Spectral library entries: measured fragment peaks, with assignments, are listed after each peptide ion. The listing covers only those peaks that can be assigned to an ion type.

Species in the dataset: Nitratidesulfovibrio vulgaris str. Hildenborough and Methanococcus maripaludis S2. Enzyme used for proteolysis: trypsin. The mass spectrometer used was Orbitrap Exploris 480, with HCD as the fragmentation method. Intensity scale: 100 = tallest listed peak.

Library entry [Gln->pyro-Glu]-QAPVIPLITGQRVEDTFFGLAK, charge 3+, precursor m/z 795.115
102.055   5 [imm E]
120.081   7 [imm F]
129.103   14 [y(1)-H2O+]
131.082   5 [TG-CO internal]
147.113   5 [y(1)+]
159.077   5 [TG internal]
169.134   15 [PV-CO internal]
183.150   4 [IP-CO internal]
187.145   22 [IT-CO internal]
197.129   7 [PV internal]
200.140   8 [y(2)-H2O+]
201.125   9 [y(2)-NH3+]
211.146   6 [IP internal]
215.140   8 [IT internal]
218.151   5 [y(2)+]
280.130   15 [b(3)+]
351.204   27 [a(4)+]
379.199   40 [b(4)+]
388.258   4 [y(4)+]
464.288   6 [a(5)+]
492.287   6 [b(5)+]
783.446   6 [y(7)+]
784.912   7 [y(14)++]
841.452   8 [y(15)++]
897.992   4 [y(16)++]
946.522   100 [y(17)++]
1003.061   6 [y(18)++]
Reliability: very high

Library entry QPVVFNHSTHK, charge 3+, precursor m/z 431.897
110.072   92 [imm H]
120.081   42 [imm F]
129.103   61 [y(1)-H2O+]
130.087   28 [y(1)-NH3+]
147.113   46 [y(1)+]
171.150   38 [VV-CO internal]
199.144   14 [VV internal]
208.109   32 [b(2)-H2O+]
209.093   53 [b(2)-NH3+]
262.121   10 [FN internal]
266.163   11 [y(2)-H2O+]
284.172   13 [y(2)+]
296.155   12 [y(5)-H2O++]
305.160   21 [y(5)++]
307.178   9 [b(3)-H2O+]
326.148   9 [HST internal]
353.178   9 [y(6)-H2O++]
362.183   31 [y(6)++]
385.222   11 [y(3)+]
389.212   11 [y(10)+++]
402.713   12 [b(7)-H2O++]
406.247   23 [b(4)-H2O+]
425.893   64 [p-H2O+++]
426.710   18 [y(7)-H2O++]
427.205   24 [y(7)-NH3++]
435.717   100 [y(7)++]
454.244   18 [y(4)-H2O+]
472.254   40 [y(4)+]
476.244   22 [y(8)-H2O++]
485.251   84 [y(8)++]
525.780   13 [y(9)-H2O++]
534.785   45 [y(9)++]
553.319   18 [b(5)-H2O+]
565.781   9 [b(10)-NH3++]
574.288   30 [b(10)++]
591.304   16 [y(5)-H2O+]
609.314   32 [y(5)+]
667.358   46 [b(6)-H2O+]
706.326   9 [y(6)-NH3+]
723.357   31 [y(6)+]
853.405   8 [y(7)-NH3+]
870.425   32 [y(7)+]
Reliability: very high